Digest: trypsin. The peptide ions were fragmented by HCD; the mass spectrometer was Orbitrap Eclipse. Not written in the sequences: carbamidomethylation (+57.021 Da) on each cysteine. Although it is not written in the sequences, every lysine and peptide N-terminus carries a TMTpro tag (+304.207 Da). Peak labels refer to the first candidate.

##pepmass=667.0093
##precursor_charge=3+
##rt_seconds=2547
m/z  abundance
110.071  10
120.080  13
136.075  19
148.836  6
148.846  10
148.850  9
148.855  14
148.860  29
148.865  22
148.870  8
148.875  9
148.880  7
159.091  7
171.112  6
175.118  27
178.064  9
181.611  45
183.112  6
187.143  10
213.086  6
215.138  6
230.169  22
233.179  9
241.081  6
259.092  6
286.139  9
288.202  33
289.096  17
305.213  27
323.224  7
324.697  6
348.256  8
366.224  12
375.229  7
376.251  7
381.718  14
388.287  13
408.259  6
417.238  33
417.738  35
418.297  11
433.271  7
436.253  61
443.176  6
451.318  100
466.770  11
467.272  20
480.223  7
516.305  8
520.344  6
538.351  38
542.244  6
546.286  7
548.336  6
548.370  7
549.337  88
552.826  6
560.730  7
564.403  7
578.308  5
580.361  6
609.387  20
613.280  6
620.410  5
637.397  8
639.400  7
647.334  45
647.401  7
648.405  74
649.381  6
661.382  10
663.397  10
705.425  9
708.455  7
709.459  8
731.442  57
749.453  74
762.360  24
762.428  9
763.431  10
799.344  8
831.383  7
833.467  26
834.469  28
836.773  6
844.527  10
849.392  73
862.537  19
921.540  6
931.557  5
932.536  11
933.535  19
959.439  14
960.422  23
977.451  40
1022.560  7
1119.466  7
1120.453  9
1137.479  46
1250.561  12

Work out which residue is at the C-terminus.
R = arginine.

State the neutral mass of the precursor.
It is 1998.006 Da, since (m/z − 1.00728) × 3 gives that value.

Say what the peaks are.
b2+ at 549.337, b4+ at 749.453, b3+ at 648.405, y7+ at 849.392, b1+ at 436.253, b4-H2O+ at 731.442, y9+ at 1137.479, y5+ at 647.334, y8+ at 977.451, y2+ at 288.202, whole tag at 305.213, y1+ at 175.118, y6+ at 762.360, y8-NH3+ at 960.422, b5+ at 862.537, int(CQ) at 289.096, y8-H2O+ at 959.439, y10+ at 1250.561, b5-H2O+ at 844.527, int(TL-CO) at 187.143, y9-NH3+ at 1120.453, y4+ at 546.286, y8-H2O++ at 480.223, y7-H2O+ at 831.383, y9-NH3++ at 560.730, b6+ at 1022.560, y9-H2O+ at 1119.466, int(TL) at 215.138, int(EE) at 259.092, int(EE-H2O) at 241.081, a1+ at 408.259, a3+ at 620.410

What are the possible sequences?
MLVTLCQSDTEEIR
P(correct): 99%
Also possible: none in contention
Likely interfering peptide: TLENAVVADAVASK, charge 3, m/z 666.06; its peaks: y1+ at 451.318, y2+ at 538.351, y3+ at 609.387, y4+ at 708.455, b4+ at 762.428, b5+ at 833.467, b6+ at 932.536